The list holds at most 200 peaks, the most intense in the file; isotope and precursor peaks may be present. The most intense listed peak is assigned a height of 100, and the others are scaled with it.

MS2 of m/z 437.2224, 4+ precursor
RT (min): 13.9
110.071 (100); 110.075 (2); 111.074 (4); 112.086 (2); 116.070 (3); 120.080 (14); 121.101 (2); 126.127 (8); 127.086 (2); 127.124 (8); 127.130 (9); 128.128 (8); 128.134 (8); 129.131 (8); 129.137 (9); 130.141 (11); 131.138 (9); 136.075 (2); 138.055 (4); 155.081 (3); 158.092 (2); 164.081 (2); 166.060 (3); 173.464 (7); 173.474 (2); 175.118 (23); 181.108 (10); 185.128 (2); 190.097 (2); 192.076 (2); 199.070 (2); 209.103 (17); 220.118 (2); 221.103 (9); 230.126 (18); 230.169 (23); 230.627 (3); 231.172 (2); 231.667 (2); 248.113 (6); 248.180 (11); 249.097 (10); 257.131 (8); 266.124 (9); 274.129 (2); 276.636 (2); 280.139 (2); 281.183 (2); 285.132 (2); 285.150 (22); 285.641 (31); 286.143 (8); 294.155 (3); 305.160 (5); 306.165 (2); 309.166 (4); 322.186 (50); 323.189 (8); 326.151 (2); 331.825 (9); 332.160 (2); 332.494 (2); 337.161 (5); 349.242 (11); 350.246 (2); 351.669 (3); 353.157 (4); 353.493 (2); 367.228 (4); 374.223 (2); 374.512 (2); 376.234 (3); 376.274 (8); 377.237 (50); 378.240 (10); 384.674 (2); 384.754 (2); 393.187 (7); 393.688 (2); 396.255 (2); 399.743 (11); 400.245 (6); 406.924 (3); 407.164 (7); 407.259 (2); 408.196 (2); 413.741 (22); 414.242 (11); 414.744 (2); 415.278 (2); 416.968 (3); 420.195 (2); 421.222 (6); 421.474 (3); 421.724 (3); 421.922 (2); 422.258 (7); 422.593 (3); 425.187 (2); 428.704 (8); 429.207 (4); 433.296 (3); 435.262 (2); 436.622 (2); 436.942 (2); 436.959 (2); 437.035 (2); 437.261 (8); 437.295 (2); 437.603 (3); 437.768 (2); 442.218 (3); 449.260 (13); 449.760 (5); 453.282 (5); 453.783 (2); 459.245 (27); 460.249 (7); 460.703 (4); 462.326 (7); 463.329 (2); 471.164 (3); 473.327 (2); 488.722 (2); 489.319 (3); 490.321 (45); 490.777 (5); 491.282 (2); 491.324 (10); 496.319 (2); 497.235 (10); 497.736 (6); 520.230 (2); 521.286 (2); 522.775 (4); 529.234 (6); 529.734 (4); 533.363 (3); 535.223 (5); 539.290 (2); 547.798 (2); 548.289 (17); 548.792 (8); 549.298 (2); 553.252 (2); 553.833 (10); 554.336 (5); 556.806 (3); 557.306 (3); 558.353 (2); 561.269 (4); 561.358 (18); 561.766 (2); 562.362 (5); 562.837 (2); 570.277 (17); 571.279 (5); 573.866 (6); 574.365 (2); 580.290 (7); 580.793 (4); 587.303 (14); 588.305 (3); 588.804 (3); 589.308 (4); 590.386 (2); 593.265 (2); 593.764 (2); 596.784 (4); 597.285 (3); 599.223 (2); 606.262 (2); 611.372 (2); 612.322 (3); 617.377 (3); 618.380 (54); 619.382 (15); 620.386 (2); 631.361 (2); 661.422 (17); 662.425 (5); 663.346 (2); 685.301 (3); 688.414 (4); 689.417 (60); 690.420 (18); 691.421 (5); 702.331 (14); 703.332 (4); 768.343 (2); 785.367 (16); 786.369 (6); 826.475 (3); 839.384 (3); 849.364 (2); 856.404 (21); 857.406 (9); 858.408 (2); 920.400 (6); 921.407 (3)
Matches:
- (tmt)-FLAGAHAM(ox)DQHFR (prob. 99%)
Formula: C75[13C]4H117N22[15N]O20S | Calculated monoisotopic mass: 1744.8670 Da | Error: -3.7 ppm | Share of listed intensity explained: 74% | From protein: Glucose-6-phosphate isomerase (CTHT_0035120, G0S6P5) | Location: 307-319 | Species: Chaetomium thermophilum | Measured neutral mass: 1744.860 Da | Order taken from the database: none
Identified fragments: 110.071: Imm-H, 111.074: Imm-H+i, 112.086: Imm-R-NH3, 120.080: Imm-F, 126.127: reporter ion, 127.124: reporter ion, 127.130: reporter ion, 128.128: reporter ion, 128.134: reporter ion, 129.131: reporter ion, 129.137: reporter ion, 130.141: reporter ion, 131.138: reporter ion, 158.092: y1-NH3, 175.118: y1, 181.108: int. AH-CO, 185.128: int. LA, 209.103: int. AH, 230.126: y3^2, 230.169: intact tag, 230.627: y3^2+i, 231.172: intact tag+i, 266.124: int. QH, 280.139: int. AHA, 285.132: int. HF, 285.641: y4-NH3^2, 286.143: y4-NH3^2+i, 294.155: y4^2, 305.160: y2-NH3, 306.165: y2-NH3+i, 322.186: y2, 323.189: y2+i, 337.161: int. AGAH, 349.242: a1, 350.246: a1+i, 351.669: y5^2, 353.157: y8^3, 353.493: y8^3+i, 377.237: b1, 378.240: b1+i, 393.187: y6-CH4SO^2, 393.688: y6-CH4SO^2+i, 413.741: b6^2, 414.242: b6^2+i, 414.744: b6^2+2i, 421.222: parent-CH4SO^4, 421.474: parent-CH4SO^4+i, 421.724: parent-CH4SO^4+2i, 425.187: y6^2, 428.704: y7-CH4SO^2, 429.207: y7-CH4SO^2+i, 442.218: y3-NH3, 449.260: b7^2, 449.760: b7^2+i, 459.245: y3, 460.249: y3+i, 460.703: y7^2, 462.326: a2, 463.329: a2+i, 471.164: int. HAM(ox)D, 490.321: b2, 491.324: b2+i, 497.235: y8-CH4SO^2, 497.736: y8-CH4SO^2+i, 520.230: y8-H2O^2, 522.775: b8^2, 529.234: y8^2, 529.734: y8^2+i, 533.363: a3, 561.358: b3, 562.362: b3+i, 570.277: y4-NH3, 571.279: y4-NH3+i, 580.290: b9^2, 580.793: b9^2+i, 587.303: y4, 588.305: y4+i, 590.386: a4, 593.265: y10^2, 593.764: y10^2+i, 618.380: b4, 619.382: b4+i, 620.386: b4+2i, 661.422: a5, 662.425: a5+i, 685.301: y5-NH3, 689.417: b5, 690.420: b5+i, 691.421: b5+2i, 702.331: y5, 703.332: y5+i, 785.367: y6-CH4SO, 786.369: y6-CH4SO+i, 826.475: b6, 849.364: y6, 856.404: y7-CH4SO, 857.406: y7-CH4SO+i, 858.408: y7-CH4SO+2i, 920.400: y7, 921.407: y7+i

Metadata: Sample origin: Thermochaetoides thermophila. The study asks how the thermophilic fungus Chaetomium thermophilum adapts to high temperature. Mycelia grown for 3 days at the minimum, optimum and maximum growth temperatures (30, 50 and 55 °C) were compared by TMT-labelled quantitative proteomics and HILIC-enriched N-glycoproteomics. Sample conditions: strain: CGMCC 3.17990; material: mycelium; medium: CCM medium; time: 3 days growth; temperature: 30, 50 and 55 °C mixed in one TMT set; fraction: 14. Enzymatic digestion was performed using trypsin. Precursors were fragmented using HCD; instrument: Q Exactive Plus.